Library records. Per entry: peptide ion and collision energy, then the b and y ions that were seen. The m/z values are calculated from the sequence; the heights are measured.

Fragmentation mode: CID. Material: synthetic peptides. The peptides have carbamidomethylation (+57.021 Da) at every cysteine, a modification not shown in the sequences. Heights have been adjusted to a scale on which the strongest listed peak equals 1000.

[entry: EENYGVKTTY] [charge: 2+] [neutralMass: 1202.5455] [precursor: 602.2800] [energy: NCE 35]
182.08 , 69 <y1>
259.09 , 36 <b2>
283.13 , 97 <y2>
306.17 , 1 <y5++>
373.14 , 28 <b3>
384.18 , 32 <y3>
416.22 , 6 <y7++>
461.22 , 3 <b8++>
473.24 , 31 <y8++>
512.27 , 1000 <y4>
536.20 , 61 <b4>
593.22 , 146 <b5>
611.34 , 59 <y5>
668.36 , 435 <y6>
692.29 , 139 <b6>
820.38 , 20 <b7>
831.42 , 89 <y7>
921.43 , 68 <b8>
945.47 , 105 <y8>
1022.48 , 104 <b9>
1074.51 , 2 <y9>
$$$$

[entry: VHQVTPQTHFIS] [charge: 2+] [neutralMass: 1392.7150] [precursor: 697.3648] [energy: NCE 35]
219.13 , 10 <y2>
237.13 , 208 <b2>
365.19 , 183 <b3>
366.20 , 16 <y3>
415.21 , 1 <y7++>
446.24 , 5 <b8++>
464.26 , 121 <b4>
503.26 , 35 <y4>
514.77 , 121 <b9++>
515.27 , 121 <y9++>
565.31 , 162 <b5>
579.30 , 42 <y10++>
588.30 , 681 <b10++>
604.31 , 35 <y5>
644.84 , 1000 <b11++>
647.83 , 136 <y11++>
662.36 , 8 <b6>
732.37 , 6 <y6>
790.42 , 35 <b7>
829.42 , 385 <y7>
891.47 , 38 <b8>
930.47 , 266 <y8>
1028.53 , 42 <b9>
1029.54 , 225 <y9>
1157.59 , 318 <y10>
1175.60 , 14 <b10>
1288.68 , 1 <b11>
1294.65 , 1 <y11>
$$$$

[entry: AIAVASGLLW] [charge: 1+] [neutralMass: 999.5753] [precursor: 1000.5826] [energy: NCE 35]
318.18 , 6 <y2>
355.23 , 12 <b4>
426.27 , 28 <b5>
431.27 , 2 <y3>
488.29 , 8 <y4>
513.30 , 67 <b6>
570.32 , 80 <b7>
575.32 , 34 <y5>
646.36 , 80 <y6>
683.41 , 609 <b8>
745.42 , 47 <y7>
796.49 , 1000 <b9>
816.46 , 41 <y8>
$$$$

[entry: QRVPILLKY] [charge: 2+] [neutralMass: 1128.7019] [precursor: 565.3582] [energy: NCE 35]
182.08 , 22 <y1>
285.17 , 19 <b2>
297.69 , 5 <b5++>
310.18 , 172 <y2>
325.22 , 4 <y5++>
354.23 , 32 <b6++>
373.74 , 2 <y6++>
384.24 , 63 <b3>
410.77 , 84 <b7++>
423.26 , 84 <y3>
423.28 , 84 <y7++>
474.82 , 106 <b8++>
481.29 , 6 <b4>
501.33 , 4 <y8++>
536.34 , 60 <y4>
594.37 , 107 <b5>
649.43 , 4 <y5>
707.46 , 369 <b6>
746.48 , 21 <y6>
820.54 , 1000 <b7>
845.55 , 13 <y7>
948.64 , 48 <b8>
1001.65 , 1 <y8>
$$$$

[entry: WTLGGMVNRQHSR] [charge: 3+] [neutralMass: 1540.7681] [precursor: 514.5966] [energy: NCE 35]
175.12 , 41 <y1>
200.11 , 7 <y3++>
262.15 , 12 <y2>
264.14 , 3 <y4++>
288.13 , 184 <b2>
342.19 , 26 <y5++>
399.21 , 69 <y3>
401.22 , 40 <b3>
448.74 , 79 <y7++>
458.24 , 45 <b4>
508.26 , 200 <b9++>
515.26 , 5 <b5>
527.27 , 23 <y4>
542.78 , 107 <y9++>
571.29 , 361 <y10++>
572.29 , 301 <b10++>
627.83 , 1000 <y11++>
640.82 , 30 <b11++>
646.30 , 12 <b6>
678.35 , 403 <y12++>
683.37 , 85 <y5>
684.34 , 31 <b12++>
745.37 , 3 <b7>
797.41 , 7 <y6>
859.41 , 4 <b8>
1027.52 , 1 <y8>
1084.54 , 1 <y9>
1143.57 , 1 <b10>
$$$$

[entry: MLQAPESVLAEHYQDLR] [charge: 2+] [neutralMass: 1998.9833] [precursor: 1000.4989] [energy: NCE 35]
288.20 , 194 <y2>
373.19 , 139 <b3>
403.23 , 45 <y3>
444.23 , 130 <b4>
516.25 , 9 <y8++>
531.29 , 114 <y4>
541.28 , 29 <b5>
572.79 , 15 <y9++>
622.33 , 16 <y10++>
665.84 , 64 <y11++>
670.32 , 40 <b6>
694.35 , 320 <y5>
730.36 , 21 <y12++>
735.36 , 12 <b13++>
757.35 , 60 <b7>
778.89 , 950 <y13++>
799.39 , 26 <b14++>
814.41 , 556 <y14++>
831.41 , 678 <y6>
856.42 , 155 <b8>
878.44 , 244 <y15++>
913.44 , 18 <b16++>
934.98 , 135 <y16++>
960.45 , 495 <y7>
969.51 , 186 <b9>
1031.49 , 645 <y8>
1040.54 , 74 <b10>
1144.57 , 733 <y9>
1169.59 , 105 <b11>
1243.64 , 160 <y10>
1306.65 , 194 <b12>
1330.68 , 258 <y11>
1459.72 , 44 <y12>
1469.71 , 114 <b13>
1556.77 , 1000 <y13>
1597.77 , 60 <b14>
1627.81 , 171 <y14>
1712.79 , 452 <b15>
1755.87 , 6 <y15>
1825.88 , 53 <b16>
1868.95 , 1 <y16>
$$$$